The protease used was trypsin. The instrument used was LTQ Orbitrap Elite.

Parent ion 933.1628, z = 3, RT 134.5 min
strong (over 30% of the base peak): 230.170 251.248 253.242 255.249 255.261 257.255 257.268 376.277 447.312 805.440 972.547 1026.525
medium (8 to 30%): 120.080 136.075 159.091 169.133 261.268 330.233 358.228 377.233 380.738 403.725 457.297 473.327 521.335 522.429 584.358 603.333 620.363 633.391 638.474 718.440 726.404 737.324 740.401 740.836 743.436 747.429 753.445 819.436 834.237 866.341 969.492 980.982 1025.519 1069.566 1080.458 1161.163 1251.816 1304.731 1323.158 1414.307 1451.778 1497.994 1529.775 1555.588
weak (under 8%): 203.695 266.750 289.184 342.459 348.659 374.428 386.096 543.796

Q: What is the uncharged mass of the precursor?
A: 2796.467 Da, i.e. (m/z − 1.00728) × 3.

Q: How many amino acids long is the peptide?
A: Length: 21 residues.

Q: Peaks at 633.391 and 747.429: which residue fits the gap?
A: Between the peaks lies a gap of 114.038, matching asparagine (N), for which the residue mass is 114.043.

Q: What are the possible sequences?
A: (+229.16)-QVFRPDNFVFGQSGAGNNWAK(+229.16)
Estimated probability: 99%

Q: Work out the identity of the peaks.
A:
- y1, 376.277
- y2, 447.312
- y3, 633.391
- y4, 747.429
- b1, 358.228
- b2, 457.297
- b4^2, 380.738
- b6, 972.547
- b7^2, 543.796
- b10^2, 740.401
- b4-17, 743.436
- b7-17, 1069.566
- a1, 330.233
- immonium F, 120.080
- immonium W, 159.091
- whole tag, 230.170